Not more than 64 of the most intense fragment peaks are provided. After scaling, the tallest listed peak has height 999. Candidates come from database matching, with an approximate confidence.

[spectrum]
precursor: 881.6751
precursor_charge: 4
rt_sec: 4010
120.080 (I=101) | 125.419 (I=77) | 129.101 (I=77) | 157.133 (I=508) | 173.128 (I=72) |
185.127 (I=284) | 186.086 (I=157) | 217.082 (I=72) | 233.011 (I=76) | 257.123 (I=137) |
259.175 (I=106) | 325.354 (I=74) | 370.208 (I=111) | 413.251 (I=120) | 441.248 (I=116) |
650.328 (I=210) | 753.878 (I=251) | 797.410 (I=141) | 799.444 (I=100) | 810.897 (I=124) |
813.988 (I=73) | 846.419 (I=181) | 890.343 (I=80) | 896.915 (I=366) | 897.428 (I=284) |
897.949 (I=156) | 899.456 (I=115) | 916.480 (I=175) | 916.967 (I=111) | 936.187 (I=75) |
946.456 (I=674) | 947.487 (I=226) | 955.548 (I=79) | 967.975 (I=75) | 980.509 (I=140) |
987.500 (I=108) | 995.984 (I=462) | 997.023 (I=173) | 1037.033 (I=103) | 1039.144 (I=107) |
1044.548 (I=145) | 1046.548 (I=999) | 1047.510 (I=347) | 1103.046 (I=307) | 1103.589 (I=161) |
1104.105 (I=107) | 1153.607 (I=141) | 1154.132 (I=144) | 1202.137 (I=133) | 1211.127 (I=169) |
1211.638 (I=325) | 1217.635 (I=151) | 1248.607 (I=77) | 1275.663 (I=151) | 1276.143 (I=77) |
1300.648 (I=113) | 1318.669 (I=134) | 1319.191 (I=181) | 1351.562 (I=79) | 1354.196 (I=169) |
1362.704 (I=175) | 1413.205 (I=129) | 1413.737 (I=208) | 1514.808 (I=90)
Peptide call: AIGQAGSLTSSEDTLTVVTADHSHVFTFGGYTPR at M+1, probability 90%
PTMs: none
Intensity explained: 32%
Protein: Alkaline phosphatase, tissue-nonspecific isozyme (ALPL, P05186)
Taxon: Homo sapiens
Precursor neutral mass: 3522.671 Da (M+1 peak)
Marked peaks: {"120.08": "imm F", "157.13": "a2", "185.13": "b2", "257.12": "int GQA", "370.21": "b4", "413.25": "a5", "441.25": "b5", "650.33": "y6", "799.44": "b9", "810.90": "y14 2+", "896.92": "y16 2+", "946.46": "y17 2+", "995.98": "y18 2+", "1103.05": "y20 2+"}

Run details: The sample was sourced from Homo sapiens. The protein sample was treated with trypsin for digestion. Fragmented by HCD.